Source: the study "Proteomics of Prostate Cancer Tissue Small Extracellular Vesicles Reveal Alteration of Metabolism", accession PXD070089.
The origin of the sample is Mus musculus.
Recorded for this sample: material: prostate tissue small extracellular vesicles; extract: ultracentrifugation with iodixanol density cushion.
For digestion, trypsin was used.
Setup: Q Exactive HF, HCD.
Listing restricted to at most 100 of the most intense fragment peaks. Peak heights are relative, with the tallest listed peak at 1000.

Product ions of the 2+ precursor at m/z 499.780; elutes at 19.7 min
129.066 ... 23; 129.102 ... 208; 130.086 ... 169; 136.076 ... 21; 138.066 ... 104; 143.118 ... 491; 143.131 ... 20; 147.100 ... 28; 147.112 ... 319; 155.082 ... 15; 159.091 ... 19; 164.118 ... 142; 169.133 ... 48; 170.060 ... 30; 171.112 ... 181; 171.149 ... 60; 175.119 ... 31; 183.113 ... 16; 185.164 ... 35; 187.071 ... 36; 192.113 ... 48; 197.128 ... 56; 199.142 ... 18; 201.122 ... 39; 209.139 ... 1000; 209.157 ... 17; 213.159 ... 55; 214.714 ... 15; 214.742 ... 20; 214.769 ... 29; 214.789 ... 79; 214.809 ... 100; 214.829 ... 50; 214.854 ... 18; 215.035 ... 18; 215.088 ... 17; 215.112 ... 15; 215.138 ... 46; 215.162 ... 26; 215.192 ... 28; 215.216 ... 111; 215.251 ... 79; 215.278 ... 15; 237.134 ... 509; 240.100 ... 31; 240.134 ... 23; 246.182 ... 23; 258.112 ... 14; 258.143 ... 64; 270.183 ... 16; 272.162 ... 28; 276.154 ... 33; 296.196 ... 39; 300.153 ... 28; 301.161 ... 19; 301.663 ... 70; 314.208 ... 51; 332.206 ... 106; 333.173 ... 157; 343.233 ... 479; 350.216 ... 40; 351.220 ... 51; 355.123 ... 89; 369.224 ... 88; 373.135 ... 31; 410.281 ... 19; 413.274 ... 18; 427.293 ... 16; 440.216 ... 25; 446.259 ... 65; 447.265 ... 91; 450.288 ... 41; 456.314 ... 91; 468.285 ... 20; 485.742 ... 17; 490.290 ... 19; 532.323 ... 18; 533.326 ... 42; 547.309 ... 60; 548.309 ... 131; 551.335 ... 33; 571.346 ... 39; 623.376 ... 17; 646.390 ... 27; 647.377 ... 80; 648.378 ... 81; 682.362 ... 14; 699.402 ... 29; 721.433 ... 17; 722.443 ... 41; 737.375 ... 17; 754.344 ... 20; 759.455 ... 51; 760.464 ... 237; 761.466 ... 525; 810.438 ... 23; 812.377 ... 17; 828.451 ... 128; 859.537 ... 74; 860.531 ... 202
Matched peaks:
y1 147.112
y2 246.182
y3 343.233
y4 456.314
y5 571.346
y6 699.402
y7 828.451
b2 171.112
b3 300.153
y1-H2O 129.102
y1-NH3 130.086
y7-H2O 810.438
a2 143.118
a3 272.162
int EQD-H2O 355.123
int EQD 373.135
Best match: AVEQDIPVK
How sure: 99%
Other contenders: none found
Calculated mass: 997.5444 Da | Bond coverage: 7 of 8 | Protein match: Pregnancy zone protein (Pzp, Q61838) | Specificity: one end was not made by the enzyme